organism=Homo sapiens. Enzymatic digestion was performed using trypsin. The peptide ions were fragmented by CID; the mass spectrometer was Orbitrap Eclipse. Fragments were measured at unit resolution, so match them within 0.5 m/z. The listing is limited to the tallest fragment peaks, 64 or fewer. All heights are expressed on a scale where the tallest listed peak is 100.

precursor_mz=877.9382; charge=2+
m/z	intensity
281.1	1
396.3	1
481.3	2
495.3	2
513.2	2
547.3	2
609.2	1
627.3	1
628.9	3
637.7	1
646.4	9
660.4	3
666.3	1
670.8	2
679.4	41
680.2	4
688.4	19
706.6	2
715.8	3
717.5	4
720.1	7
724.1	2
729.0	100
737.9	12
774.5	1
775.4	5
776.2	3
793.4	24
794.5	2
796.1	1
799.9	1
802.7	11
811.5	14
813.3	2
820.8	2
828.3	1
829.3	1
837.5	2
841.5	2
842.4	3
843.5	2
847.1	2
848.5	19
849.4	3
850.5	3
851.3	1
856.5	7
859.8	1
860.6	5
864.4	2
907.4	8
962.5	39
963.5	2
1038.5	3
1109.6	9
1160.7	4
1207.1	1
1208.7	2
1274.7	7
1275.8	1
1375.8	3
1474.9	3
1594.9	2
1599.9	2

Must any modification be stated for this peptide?
Yes, this peptide has a TMTpro tag on the N-terminus.

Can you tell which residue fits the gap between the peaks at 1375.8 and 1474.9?
The separation is 99.1, consistent with valine (V) at residue mass 99.1.

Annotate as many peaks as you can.
481.3 [y4+], 793.4 [y7+ +PTN], 907.4 [y8+ +N], 1038.5 [y9+ +M], 1109.6 [y10+ +A], 646.4 [b3+ +[+304.2071]-NQV], 717.5 [b4+ +A], 848.5 [b5+ +M], 962.5 [b6+ +N], 1160.7 [b8+ +PT], 1274.7 [b9+ +N], 1375.8 [b10+ +T], 1474.9 [b11+ +V], 679.4 [y6-NH3+], 775.4 [y7-H2O+], 776.2 [y7-H2O+ isotope], 794.5 [y7+ isotope], 849.4 [b5+ isotope], 963.5 [b6+ isotope], 1275.8 [b9+ isotope]

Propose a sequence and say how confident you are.
[+304.2071]-NQVAMNPTNTVFD (firm, 99%)

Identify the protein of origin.
Heat shock cognate 71 kDa protein (HSPA8, P11142), residues 57 to 69.